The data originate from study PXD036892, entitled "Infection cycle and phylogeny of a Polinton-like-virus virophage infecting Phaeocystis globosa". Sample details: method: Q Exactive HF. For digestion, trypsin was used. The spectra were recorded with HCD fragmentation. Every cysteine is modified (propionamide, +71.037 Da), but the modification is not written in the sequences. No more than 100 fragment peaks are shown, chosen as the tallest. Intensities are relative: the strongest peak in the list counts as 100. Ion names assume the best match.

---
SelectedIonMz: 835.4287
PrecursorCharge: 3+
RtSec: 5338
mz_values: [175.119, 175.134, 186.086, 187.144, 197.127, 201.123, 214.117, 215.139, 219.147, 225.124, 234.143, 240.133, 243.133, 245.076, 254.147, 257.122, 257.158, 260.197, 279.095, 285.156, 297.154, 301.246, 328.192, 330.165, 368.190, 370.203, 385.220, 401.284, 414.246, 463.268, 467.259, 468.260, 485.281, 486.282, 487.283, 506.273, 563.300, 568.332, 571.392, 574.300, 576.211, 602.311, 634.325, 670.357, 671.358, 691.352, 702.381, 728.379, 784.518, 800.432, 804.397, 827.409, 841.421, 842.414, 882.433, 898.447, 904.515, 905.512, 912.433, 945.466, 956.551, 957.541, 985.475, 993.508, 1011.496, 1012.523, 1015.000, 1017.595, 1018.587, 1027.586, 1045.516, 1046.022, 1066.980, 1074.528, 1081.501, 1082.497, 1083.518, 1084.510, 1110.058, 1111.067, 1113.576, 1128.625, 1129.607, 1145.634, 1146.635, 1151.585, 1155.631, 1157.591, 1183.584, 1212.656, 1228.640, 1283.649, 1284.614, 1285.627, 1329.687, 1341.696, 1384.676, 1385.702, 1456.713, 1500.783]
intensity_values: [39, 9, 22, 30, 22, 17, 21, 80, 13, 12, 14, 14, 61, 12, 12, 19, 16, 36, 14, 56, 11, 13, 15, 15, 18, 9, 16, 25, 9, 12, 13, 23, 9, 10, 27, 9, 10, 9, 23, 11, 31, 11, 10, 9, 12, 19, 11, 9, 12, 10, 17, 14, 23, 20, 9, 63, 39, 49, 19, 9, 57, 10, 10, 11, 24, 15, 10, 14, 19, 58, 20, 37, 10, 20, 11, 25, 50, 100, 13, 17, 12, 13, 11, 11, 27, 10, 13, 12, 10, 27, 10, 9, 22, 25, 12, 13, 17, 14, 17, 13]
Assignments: y1 = 175.12, y3 = 401.28, y5 = 571.39, y7 = 784.52, y9 = 956.55, y10 = 1027.59, y11 = 1155.63, y12 = 1212.66, y13 = 1341.70, y13²⁺ = 671.36, y14 = 1456.71, y16-NH3²⁺ = 827.41
Call: GIEMFQKTLDEGQAGDNVGILIR
Match confidence: toss-up
Competing matches: GIEMFQKTLDEGQAGDNVGILLR, toss-up
I/L variants: identical fragment masses.